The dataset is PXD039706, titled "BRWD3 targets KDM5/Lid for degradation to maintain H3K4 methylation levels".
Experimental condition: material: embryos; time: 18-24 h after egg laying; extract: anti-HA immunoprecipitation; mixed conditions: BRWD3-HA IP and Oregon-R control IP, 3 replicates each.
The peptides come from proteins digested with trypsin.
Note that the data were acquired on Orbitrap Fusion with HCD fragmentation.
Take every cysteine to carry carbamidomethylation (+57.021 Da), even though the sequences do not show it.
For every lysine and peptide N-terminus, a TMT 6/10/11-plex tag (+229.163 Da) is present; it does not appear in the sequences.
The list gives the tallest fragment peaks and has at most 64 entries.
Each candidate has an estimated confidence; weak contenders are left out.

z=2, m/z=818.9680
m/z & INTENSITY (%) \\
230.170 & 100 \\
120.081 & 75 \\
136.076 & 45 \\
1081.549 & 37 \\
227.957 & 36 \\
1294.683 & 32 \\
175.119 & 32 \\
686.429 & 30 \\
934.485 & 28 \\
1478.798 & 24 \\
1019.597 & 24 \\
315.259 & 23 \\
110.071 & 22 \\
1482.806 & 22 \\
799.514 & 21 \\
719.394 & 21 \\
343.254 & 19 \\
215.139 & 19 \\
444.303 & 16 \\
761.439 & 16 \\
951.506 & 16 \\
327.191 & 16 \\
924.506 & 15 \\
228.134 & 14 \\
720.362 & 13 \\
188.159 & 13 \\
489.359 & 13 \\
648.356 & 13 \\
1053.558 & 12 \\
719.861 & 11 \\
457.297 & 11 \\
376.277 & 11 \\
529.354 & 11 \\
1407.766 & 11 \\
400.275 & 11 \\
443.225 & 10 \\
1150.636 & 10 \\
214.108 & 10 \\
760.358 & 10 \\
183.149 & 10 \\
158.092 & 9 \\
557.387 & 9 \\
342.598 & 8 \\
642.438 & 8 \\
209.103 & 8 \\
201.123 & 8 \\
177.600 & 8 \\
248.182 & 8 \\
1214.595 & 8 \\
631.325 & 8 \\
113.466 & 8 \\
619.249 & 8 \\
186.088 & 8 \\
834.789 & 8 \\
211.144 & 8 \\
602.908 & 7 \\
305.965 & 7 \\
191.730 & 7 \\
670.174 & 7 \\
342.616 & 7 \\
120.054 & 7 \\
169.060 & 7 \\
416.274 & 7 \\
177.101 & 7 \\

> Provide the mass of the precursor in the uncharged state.
The value is 1635.921 Da, the product of (m/z − 1.00728) and 2.

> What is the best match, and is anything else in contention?
ITLEIYGMLAQR (high, 99%)

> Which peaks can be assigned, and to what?
230.170 is tag ion; 136.076 is imm(Y); 1294.683 is y11; 175.119 is y1; 686.429 is b4; 934.485 is y8-NH3; 1019.597 is b7; 315.259 is a1; 799.514 is b5; 343.254 is b1; 444.303 is b2; 951.506 is y8; 1150.636 is b8; 158.092 is y1-NH3; 557.387 is b3

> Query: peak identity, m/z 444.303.
The annotation at m/z 444.303 is b2, which stands for the first 2 residues (IT), charge 1+.

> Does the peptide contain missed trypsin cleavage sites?
None present.